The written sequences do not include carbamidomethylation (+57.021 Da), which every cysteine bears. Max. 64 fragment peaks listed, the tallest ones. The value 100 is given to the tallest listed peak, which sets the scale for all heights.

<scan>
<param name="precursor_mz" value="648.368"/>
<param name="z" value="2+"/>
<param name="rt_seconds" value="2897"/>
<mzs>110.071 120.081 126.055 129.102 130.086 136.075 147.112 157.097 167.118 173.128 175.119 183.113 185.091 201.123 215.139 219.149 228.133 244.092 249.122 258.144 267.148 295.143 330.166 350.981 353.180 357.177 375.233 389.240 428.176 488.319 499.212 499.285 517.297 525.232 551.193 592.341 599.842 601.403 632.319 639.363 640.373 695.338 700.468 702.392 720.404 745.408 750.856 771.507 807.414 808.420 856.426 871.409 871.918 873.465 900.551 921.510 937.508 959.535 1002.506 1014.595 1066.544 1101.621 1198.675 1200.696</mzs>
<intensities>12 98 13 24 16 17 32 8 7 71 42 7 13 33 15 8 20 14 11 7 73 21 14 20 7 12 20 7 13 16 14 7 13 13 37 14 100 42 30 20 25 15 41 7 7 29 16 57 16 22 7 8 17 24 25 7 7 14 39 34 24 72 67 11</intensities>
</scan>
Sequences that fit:
1. PPSNEAVLLSIR (0.99)
PTMs: none | Monoisotopic mass: 1294.7245 Da | Neutral mass: 1294.721 Da | Residues the ladder does not order: S10-I11
Assignments:
- a2+, 167.118
- y1+, 175.119
- y3+, 375.233
- int PSNE, 428.176
- y4+, 488.319
- int PSNEA, 499.212
- y9-NH3++, 499.285
- b5+, 525.232
- y11++, 599.842
- y5+, 601.403
- precursor-H2O++, 639.363
- b7+, 695.338
- y6+, 700.468
- y7+, 771.507
- b8+, 808.420
- y8+, 900.551
- b9+, 921.510
- y9+, 1014.595
- y10+, 1101.621
- y11+, 1198.675

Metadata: In terms of species, the sample is from Homo sapiens. Tandem mass spectra were obtained by HCD.